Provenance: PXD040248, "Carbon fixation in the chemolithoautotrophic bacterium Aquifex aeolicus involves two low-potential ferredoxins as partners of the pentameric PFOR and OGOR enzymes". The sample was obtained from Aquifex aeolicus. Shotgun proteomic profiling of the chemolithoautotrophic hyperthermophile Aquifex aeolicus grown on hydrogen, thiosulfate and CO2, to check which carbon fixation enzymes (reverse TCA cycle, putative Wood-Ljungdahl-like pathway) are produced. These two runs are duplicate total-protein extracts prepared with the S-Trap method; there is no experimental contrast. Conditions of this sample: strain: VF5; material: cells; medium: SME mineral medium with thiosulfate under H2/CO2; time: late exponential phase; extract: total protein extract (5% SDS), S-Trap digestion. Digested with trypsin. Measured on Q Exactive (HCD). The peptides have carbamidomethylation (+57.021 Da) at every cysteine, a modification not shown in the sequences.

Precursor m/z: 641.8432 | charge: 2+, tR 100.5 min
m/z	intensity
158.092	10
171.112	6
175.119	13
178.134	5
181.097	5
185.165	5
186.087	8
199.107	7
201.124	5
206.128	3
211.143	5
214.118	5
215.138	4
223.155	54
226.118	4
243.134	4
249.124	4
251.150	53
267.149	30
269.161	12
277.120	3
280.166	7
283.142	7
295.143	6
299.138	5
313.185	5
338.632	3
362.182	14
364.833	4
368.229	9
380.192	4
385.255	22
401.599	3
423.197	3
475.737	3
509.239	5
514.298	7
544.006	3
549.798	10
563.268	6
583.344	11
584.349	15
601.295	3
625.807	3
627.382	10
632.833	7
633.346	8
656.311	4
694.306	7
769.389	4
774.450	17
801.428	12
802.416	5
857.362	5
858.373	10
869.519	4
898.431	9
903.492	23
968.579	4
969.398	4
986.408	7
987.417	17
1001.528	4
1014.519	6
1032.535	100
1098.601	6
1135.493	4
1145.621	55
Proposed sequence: HLEEFLEPIR
Confidence: very high, 99%
Modifications: none; Elemental formula: C59H91N15O17; Theoretical neutral mass: 1281.6717 Da; Intensity explained: 60%; From protein: Tryptophan--tRNA ligase (trpS, O67115); Protein's organism: Aquifex aeolicus; Order not shown by the fragments: P8-I9
Interpreted peaks: y1 = 175.119; y3 = 385.255; y4 = 514.298; y5 = 627.382; y6 = 774.450; y7 = 903.492; y8 = 1032.535; y9 = 1145.621; b2 = 251.150; b3 = 380.192; b4 = 509.239; b6 = 769.389; b7 = 898.431; y1-NH3 = 158.092; y3-NH3 = 368.229; y8-H2O = 1014.519; b3-H2O = 362.182; a2 = 223.155; precursor-H2O^2 = 632.833; int(PI) = 211.143; int(LE-CO) = 215.138; int(LE) = 243.134; int(EF-CO) = 249.124; int(EF) = 277.120